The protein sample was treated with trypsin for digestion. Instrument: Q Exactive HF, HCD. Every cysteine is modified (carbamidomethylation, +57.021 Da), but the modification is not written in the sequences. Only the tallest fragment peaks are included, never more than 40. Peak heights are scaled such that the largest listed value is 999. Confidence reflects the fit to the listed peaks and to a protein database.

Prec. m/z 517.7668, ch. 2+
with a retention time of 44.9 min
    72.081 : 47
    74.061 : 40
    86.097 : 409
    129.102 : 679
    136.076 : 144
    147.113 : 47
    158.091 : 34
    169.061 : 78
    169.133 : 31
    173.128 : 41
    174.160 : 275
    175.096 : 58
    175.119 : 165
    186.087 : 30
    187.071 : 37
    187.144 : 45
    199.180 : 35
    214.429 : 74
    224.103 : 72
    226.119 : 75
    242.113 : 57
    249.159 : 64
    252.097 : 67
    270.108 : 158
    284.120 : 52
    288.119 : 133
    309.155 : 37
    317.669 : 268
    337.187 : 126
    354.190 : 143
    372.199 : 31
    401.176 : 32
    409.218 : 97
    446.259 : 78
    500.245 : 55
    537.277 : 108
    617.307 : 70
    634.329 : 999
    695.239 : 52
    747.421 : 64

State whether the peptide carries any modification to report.
None.

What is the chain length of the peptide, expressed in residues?
The peptide is 9 residues long.

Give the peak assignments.
634.329: y5
86.097: imm(L/I)
317.669: y5++
175.119: y1
270.108: b3-H2O
288.119: b3
537.277: y4
409.218: y3
169.061: b2-H2O
226.119: internal PQ
617.307: y5-NH3
74.061: imm(T)
309.155: y5-NH3++
187.071: b2
158.091: y1-NH3

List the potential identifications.
EGTLPQSFR 99%

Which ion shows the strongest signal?
m/z 634.329 is y5: the last 5 residues (PQSFR), charge 1+.